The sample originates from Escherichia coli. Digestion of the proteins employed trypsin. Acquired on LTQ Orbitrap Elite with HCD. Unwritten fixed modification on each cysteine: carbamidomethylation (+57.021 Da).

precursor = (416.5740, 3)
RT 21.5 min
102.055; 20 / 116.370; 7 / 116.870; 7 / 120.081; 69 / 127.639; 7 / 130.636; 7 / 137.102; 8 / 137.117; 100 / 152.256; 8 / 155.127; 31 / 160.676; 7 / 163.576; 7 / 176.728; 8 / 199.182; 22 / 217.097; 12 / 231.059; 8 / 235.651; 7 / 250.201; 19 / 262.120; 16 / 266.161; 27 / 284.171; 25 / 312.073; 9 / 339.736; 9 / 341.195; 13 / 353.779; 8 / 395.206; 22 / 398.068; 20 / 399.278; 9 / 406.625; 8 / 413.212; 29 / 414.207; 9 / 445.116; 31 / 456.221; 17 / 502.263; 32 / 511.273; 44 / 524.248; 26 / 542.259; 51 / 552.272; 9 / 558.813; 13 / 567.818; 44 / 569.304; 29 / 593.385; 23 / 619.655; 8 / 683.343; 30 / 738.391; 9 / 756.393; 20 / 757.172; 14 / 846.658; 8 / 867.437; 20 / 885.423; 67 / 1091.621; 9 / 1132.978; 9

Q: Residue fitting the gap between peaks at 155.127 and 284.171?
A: It works out to 129.044, which fits glutamate (E) (residue mass 129.043).

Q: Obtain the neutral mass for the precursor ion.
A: It comes to 1246.700 Da, via (m/z − 1.00728) × 3.

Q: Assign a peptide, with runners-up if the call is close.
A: LLK[Label:13C(6)15N(2)]ETLEEEK[Label:13C(6)15N(2)], probability 99%

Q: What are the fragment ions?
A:
m/z 155.13: y1
m/z 284.17: y2
m/z 413.21: y3
m/z 542.26: y4
m/z 756.39: y6
m/z 885.42: y7
m/z 511.27: y8^2
m/z 567.82: y9^2
m/z 593.39: b5
m/z 137.12: y1-H2O
m/z 266.16: y2-H2O
m/z 395.21: y3-H2O
m/z 524.25: y4-H2O
m/z 738.39: y6-H2O
m/z 867.44: y7-H2O
m/z 502.26: y8-H2O^2
m/z 558.81: y9-H2O^2
m/z 199.18: a2
m/z 250.20: internal LK[Label:13C(6)15N(2)]
m/z 102.06: Imm-E

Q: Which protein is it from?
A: Protein YciF (yciF, P21362), residues 135 to 144.